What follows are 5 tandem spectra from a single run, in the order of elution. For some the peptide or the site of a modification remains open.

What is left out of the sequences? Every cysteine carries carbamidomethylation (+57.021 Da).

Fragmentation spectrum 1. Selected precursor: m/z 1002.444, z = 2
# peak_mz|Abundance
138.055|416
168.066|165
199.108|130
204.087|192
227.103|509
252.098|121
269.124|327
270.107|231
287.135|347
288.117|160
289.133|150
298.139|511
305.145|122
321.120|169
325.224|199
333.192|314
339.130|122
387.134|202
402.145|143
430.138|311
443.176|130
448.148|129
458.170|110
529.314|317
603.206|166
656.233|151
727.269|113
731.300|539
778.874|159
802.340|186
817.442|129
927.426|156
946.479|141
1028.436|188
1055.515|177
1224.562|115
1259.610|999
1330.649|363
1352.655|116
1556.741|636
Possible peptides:
1. EGTCPEAPTDECKPVKW, probability 0.99
Theoretical neutral mass: 2002.8765 Da | Organism: Homo sapiens
Labelled peaks: 333.192: y2 | 529.314: y4 | 817.442: y6 | 946.479: y7 | 1259.610: y10 | 1330.649: y11 | 1556.741: y13 | 778.874: y13²⁺ | 288.117: b3 | 448.148: b4 | 270.107: b3-H2O | 430.138: b4-H2O | 656.233: b6-H2O | 727.269: b7-H2O | 199.108: internal-PT | 227.103: internal-PE | 289.133: internal-CK | 298.139: internal-PEA | 325.224: internal-KPV | 387.134: internal-CPE | 443.176: internal-PTDE | 458.170: internal-CPEA | 603.206: internal-PTDEC | 731.300: internal-PTDECK

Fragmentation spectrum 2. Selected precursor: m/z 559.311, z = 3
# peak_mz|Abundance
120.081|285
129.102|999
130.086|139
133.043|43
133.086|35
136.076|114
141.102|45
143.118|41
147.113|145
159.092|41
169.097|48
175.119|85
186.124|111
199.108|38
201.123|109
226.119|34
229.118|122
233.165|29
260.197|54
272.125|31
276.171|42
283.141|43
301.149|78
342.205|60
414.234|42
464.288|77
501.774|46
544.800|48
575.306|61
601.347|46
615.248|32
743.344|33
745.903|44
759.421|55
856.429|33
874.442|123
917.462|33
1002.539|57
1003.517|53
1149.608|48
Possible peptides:
1. GKDLLFKDSAHGFLK, probability 0.99
Theoretical neutral mass: 1674.9093 Da | Organism: Homo sapiens
Labelled peaks: 147.113: y1 | 260.197: y2 | 464.288: y4 | 601.347: y5 | 759.421: y7 | 874.442: y8 | 1002.539: y9 | 501.774: y9²⁺ | 1149.608: y10 | 575.306: y10²⁺ | 745.903: y13²⁺ | 186.124: b2 | 301.149: b3 | 414.234: b4 | 129.102: y1-H2O | 130.086: y1-NH3 | 856.429: y8-H2O | 169.097: b2-NH3 | 283.141: b3-H2O | 199.108: b4-NH3²⁺ | 201.123: internal-DL-CO | 229.118: internal-DL | 276.171: internal-FK | 342.205: internal-DLL | 120.081: immonium F

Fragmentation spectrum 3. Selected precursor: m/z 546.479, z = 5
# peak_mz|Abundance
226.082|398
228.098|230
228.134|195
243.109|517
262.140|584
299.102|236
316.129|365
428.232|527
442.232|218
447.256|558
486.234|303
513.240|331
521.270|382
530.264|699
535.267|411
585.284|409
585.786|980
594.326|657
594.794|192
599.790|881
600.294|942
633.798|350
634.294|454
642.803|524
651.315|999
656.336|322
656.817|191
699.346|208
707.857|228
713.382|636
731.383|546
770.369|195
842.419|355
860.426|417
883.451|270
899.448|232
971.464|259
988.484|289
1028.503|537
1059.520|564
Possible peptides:
1. [Acetyl]-MGGKEDLIWELLNQAQEHFGKDK, probability 0.90
Theoretical neutral mass: 2727.3327 Da | Organism: Homo sapiens
Labelled peaks: 262.140: y2 | 447.256: y4 | 594.326: y5 | 731.383: y6 | 860.426: y7 | 988.484: y8 | 1059.520: y9 | 530.264: y9²⁺ | 651.315: y11²⁺ | 707.857: y12²⁺ | 842.419: y7-H2O | 971.464: y8-NH3 | 486.234: y8-NH3²⁺ | 585.284: y10-H2O²⁺ | 642.803: y11-NH3²⁺ | 699.346: y12-NH3²⁺ | 228.134: internal-LN | 243.109: internal-NQ | 316.129: internal-WE

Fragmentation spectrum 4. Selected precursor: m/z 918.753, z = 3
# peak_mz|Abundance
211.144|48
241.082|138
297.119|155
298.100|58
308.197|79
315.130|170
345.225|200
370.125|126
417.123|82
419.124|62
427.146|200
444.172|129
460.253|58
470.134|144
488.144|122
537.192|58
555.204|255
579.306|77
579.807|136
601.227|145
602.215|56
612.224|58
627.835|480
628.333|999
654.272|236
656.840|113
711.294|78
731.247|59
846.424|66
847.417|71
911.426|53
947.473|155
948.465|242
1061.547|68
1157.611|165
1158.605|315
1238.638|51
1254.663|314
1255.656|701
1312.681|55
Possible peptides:
1. [Carbamyl]-QEEGQVEGQDEDIPPITCVQNGLR, probability 0.60
2. something else, probability 0.40
Labelled peaks: 345.225: y3 | 846.424: y7 | 947.473: y8 | 1157.611: y10 | 579.306: y10²⁺ | 1254.663: y11 | 627.835: y11²⁺ | 297.119: internal-EGQ-H2O | 308.197: internal-IPP | 315.130: internal-EGQ | 444.172: internal-EEGQ

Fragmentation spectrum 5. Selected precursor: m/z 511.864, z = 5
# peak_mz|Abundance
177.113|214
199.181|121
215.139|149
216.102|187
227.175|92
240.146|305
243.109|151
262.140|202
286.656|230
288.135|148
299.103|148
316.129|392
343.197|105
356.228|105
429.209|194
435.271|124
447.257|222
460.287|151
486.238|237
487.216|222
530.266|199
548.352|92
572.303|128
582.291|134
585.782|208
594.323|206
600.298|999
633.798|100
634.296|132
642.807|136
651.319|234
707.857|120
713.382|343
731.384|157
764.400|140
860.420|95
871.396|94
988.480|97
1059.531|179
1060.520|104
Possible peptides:
1. GGKEDLIWELLNQAQEHFGKDK, probability 0.99
Theoretical neutral mass: 2554.2816 Da | Organism: Homo sapiens
Labelled peaks: 262.140: y2 | 447.257: y4 | 594.323: y5 | 731.384: y6 | 860.420: y7 | 988.480: y8 | 1059.531: y9 | 530.266: y9²⁺ | 651.319: y11²⁺ | 707.857: y12²⁺ | 764.400: y13²⁺ | 487.216: b5 | 600.298: b6 | 713.382: b7 | 486.238: y8-NH3²⁺ | 585.782: y10-NH3²⁺ | 642.807: y11-NH3²⁺ | 582.291: b6-H2O | 572.303: a6 | 199.181: internal-LI-CO | 227.175: internal-LI | 243.109: internal-NQ | 288.135: internal-WE-CO | 316.129: internal-WE

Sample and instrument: The sample analysed here came from Homo sapiens. Conditioned medium fractionated with 30 kDa and 3 kDa spin filters; cell lysate short SDS-PAGE and in-gel digestion; nanoUPLC C18 reversed phase coupled to a Q Exactive Plus, positive mode, top-12 HCD, label-free. Sample details: strain: primary adipose-derived stem cells; medium: StemPro E8 serum- and albumin-free medium; time: 24 h preconditioning; method: nanoUPLC C18 reversed phase, Q Exactive Plus, positive mode, label-free. Fragmentation | HCD.